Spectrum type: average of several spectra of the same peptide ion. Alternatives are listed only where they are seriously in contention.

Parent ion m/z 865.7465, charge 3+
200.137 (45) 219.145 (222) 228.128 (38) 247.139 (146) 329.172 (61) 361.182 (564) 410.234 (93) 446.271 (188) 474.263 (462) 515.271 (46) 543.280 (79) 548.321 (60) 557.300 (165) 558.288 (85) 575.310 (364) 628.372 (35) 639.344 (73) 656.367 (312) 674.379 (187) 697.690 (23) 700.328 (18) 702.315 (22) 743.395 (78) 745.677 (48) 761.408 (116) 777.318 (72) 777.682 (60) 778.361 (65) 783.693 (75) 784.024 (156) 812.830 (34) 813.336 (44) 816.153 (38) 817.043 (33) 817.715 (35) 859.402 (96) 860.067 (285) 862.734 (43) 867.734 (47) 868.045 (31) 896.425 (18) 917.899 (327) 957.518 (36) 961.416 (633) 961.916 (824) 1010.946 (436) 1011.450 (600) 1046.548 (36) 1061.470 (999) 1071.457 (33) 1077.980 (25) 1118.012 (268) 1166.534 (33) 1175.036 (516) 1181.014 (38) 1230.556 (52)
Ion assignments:
y9	1071.457
y13++	777.318
y14++ +A	812.830
y16++ +PL	917.899
y17++ +S	961.416
y18++ +V	1010.946
y19++ +T	1061.470
y20++ +I	1118.012
y20+++	745.677
y21++ +N	1175.036
y21+++	783.693
b2 +FV	247.139
b3 +N	361.182
b4 +I	474.263
b5 +T	575.310
b6 +V	674.379
b7 +S	761.408
b20++	1077.980
b5-H2O	557.300
b5-NH3	558.288
b6-H2O	656.367
b7-H2O	743.395
a2	219.145
a4	446.271
precursor-NH3+++	860.067
internal-NI-CO	200.137
internal-NI	228.128
internal-NIT	329.172
y21+++ isotope	784.024
y14++ isotope	813.336
y17++ isotope	961.916
y18++ isotope	1011.450
Ranking:
1. FVNITVSPLATDEHGDEAEEFFK, probability 0.90
Theoretical neutral mass: 2594.2177 Da | Order not fixed by the main ion series: F1-V2, P8-L9, T11-H14, G15-E20, F21-K23

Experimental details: The sample was taken from Zea mays. Fragmentation: CID.